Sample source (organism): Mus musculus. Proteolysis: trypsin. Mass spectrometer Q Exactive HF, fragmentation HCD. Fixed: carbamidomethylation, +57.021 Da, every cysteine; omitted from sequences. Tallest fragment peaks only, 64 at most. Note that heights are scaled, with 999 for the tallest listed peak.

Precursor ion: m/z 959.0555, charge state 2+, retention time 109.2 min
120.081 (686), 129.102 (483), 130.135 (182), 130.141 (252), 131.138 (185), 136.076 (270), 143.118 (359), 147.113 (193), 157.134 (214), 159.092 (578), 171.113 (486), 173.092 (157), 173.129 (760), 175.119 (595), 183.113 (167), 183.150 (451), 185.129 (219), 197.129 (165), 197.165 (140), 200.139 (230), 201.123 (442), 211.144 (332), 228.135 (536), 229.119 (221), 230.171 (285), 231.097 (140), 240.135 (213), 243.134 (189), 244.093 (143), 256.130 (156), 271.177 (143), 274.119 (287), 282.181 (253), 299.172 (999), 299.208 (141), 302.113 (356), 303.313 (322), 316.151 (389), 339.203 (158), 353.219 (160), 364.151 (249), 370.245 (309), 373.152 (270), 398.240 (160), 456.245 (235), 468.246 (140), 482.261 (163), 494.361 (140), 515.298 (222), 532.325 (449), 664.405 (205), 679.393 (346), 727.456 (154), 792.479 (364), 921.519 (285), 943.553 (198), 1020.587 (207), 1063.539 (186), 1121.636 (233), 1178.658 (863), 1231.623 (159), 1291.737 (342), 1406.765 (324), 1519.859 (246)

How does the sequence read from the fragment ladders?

The precursor, m/z 959.0555 with charge state 2+, has neutral mass 1916.096 Da.

The y-ion series, read from the C-terminus, with a start of 19.018 (water plus a proton):
y1 175.119: +156.101 = R
y? 532.325: +357.206 = an unassigned stretch
y? 679.393: +147.068 = F
y? 792.479: +113.086 = L/I
y? 921.519: +129.040 = E
y? 1020.587: +99.068 = V
y? 1121.636: +101.049 = T
y? 1178.658: +57.022 = G
y? 1291.737: +113.079 = L/I
y? 1406.765: +115.028 = D
y? 1519.859: +113.094 = L/I
From the last y ion up to MH+: 397.24 = an unassigned stretch

Beginning at a proton (1.007), read the b ions from the N-terminus:
b2 171.113: +170.106 = a gap that could be A + V, or G + L/I
b? 299.172: +128.059 = a gap that could be Q, or A + G
b? 398.240: +99.068 = V

Reading, N- to C-terminus: [170.106][128.059]VLDLGTVELF[357.206]R (unresolved stretches are given as masses). Read L as L or I.

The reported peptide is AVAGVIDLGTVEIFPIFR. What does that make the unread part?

AV weighs 170.106, for the gap of 170.106.
AG weighs 128.059, for the gap of 128.059.
PIF weighs 357.205, for the gap of 357.206.
Whole peptide: calculated 1916.077 Da, measured 1916.096.

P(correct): 90%
Assigned peaks:
175.119 → y1
532.325 → y4
679.393 → y5
792.479 → y6
921.519 → y7
1020.587 → y8
1121.636 → y9
1178.658 → y10
1291.737 → y11
1406.765 → y12
1519.859 → y13
171.113 → b2
299.172 → b4
398.240 → b5
515.298 → y4-NH3
143.118 → a2
271.177 → a4
370.245 → a5
228.135 → internal VAG
120.081 → imm(F)